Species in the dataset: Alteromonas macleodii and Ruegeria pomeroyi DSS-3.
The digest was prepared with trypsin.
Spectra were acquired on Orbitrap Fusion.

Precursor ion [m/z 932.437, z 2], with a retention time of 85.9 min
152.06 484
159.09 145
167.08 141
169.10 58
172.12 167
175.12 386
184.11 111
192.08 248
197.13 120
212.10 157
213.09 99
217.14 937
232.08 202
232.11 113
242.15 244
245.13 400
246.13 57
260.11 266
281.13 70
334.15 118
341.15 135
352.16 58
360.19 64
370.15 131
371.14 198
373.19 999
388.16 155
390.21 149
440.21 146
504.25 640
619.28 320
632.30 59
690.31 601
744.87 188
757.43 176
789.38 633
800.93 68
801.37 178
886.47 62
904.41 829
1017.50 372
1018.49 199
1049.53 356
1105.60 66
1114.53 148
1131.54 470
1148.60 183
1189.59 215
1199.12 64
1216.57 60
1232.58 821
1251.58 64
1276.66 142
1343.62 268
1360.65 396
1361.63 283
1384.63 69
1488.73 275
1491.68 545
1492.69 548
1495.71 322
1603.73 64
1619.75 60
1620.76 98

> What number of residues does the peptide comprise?
The peptide is 17 residues long.

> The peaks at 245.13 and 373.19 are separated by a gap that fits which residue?
Gap 128.06: glutamine (Q), residue mass 128.06.

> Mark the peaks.
175.12 is y1+; 217.14 is a2+; 232.11 is int. QM-CO; 242.15 is int. IQ; 245.13 is b2+; 260.11 is int. QM; 373.19 is b3+; 388.16 is int. QMQ; 390.21 is y4+; 504.25 is y5+; 619.28 is y6+; 632.30 is b5+; 690.31 is y7+; 789.38 is y8+; 801.37 is y15-H2O++; 904.41 is y9+; 1017.50 is y10+; 1131.54 is y11+; 1232.58 is y12+; 1343.62 is b12-NH3+; 1491.68 is y14+; 1492.69 is y14+ 13C; 1619.75 is y15+; 1620.76 is y15+ 13C

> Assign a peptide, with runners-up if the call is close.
{"MIQMQTNLDVADNSGAR": "99%"}

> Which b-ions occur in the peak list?
b2, b3 and b5.

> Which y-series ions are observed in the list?
y1, y4, y5, y6, y7, y8, y9, y10, y11, y12, y14 and y15.

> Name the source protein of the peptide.
Large ribosomal subunit protein uL14 (rplN, Q5LW48, Ruegeria pomeroyi), residues 1 to 17 (shared; other genes: 1).